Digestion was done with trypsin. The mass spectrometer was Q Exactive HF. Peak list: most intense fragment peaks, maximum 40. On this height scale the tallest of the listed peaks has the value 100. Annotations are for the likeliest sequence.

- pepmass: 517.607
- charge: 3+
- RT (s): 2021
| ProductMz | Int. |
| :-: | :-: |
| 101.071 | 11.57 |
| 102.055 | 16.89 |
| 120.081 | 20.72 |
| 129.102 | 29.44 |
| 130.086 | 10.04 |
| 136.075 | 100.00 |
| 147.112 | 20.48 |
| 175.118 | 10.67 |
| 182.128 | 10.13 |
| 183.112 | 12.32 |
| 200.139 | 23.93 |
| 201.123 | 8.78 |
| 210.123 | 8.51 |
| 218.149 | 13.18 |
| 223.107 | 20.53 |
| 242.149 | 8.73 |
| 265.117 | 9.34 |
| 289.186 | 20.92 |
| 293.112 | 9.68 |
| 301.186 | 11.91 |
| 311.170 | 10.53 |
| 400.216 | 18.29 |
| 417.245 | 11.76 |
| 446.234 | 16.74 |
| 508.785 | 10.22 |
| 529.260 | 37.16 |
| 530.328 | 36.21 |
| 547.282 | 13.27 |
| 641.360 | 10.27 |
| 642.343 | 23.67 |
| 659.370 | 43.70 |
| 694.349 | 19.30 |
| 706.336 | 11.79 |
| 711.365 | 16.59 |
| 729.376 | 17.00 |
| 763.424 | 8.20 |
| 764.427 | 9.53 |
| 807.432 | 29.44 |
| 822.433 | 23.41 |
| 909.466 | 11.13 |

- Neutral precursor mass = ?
  1549.799 Da, where the mass equals 3 times (m/z − 1.00728).

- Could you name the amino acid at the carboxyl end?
  The residue is lysine (K).

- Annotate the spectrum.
  147.112 = y1, 218.149 = y2, 289.186 = y3, 417.245 = y4, 530.328 = y5, 659.370 = y6, 822.433 = y7, 909.466 = y8, 200.139 = b2, 400.216 = b4, 529.260 = b5, 642.343 = b6, 729.376 = b7, 129.102 = y1-H2O, 130.086 = y1-NH3, 201.123 = y2-NH3, 641.360 = y6-H2O, 446.234 = y8-H2O++, 182.128 = b2-H2O, 183.112 = b2-NH3, 311.170 = b3-H2O, 711.365 = b7-H2O, 301.186 = a3, 242.149 = internal LQ, 265.117 = internal YE-CO, 293.112 = internal YE, 101.071 = imm. Q, 102.055 = imm. E, 136.075 = imm. Y

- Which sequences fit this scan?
  KAEAELSYELQAAK
Certainty: 0.99

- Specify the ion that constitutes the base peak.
  The identity of the m/z 136.075 peak is imm. Y: the immonium ion of tyrosine.

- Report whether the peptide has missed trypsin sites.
  No cut occurred after K1, so the count is 1.

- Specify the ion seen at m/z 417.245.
  You are looking at y4 at m/z 417.245, which corresponds to the last 4 residues (QAAK), charge 1+.

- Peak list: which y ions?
  y1, y2, y3, y4, y5, y6, y7 and y8.